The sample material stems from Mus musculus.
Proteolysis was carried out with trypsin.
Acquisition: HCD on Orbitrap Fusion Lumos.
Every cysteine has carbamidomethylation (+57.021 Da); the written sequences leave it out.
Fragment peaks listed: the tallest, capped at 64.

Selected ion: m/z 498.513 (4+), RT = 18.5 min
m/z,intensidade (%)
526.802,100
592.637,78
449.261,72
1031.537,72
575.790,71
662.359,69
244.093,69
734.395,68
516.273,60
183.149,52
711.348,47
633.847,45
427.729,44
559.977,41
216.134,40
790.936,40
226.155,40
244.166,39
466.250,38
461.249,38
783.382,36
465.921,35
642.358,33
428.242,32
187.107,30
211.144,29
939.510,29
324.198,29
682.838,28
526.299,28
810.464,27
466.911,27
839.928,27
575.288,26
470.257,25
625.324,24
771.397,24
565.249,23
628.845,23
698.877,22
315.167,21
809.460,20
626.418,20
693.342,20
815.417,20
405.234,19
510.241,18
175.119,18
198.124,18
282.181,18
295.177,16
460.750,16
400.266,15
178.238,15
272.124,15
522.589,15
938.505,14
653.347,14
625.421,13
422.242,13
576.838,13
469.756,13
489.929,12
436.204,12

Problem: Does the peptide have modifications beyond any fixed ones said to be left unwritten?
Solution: Yes. To report: phosphorylation on S7.

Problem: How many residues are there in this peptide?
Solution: The peptide is 19 residues long.

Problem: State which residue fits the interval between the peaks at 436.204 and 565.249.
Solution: Peak-to-peak difference 129.045; matches glutamate (E), residue mass 129.043.

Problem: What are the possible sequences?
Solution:
#1 SKPLAAS(+79.97)PKPGALKESSDK [99%]

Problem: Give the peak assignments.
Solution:
y17+++: 592.637
y10+: 1031.537
y15-H3PO4++: 734.395
y10++: 516.273
b2+: 216.134
y16-H3PO4++: 790.936
y15++: 783.382
y16++: 839.928
y5+: 565.249
y12++: 628.845
y14-H3PO4++: 698.877
y6+: 693.342
b2-H2O+: 198.124
internal PLA: 282.181
b3-H2O+: 295.177
y15+++: 522.589
y4+: 436.204

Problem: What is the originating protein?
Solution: Microtubule-associated protein 1B (Map1b, P14873), residues 2261 to 2279.

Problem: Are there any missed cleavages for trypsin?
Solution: Yes, 1: after K14.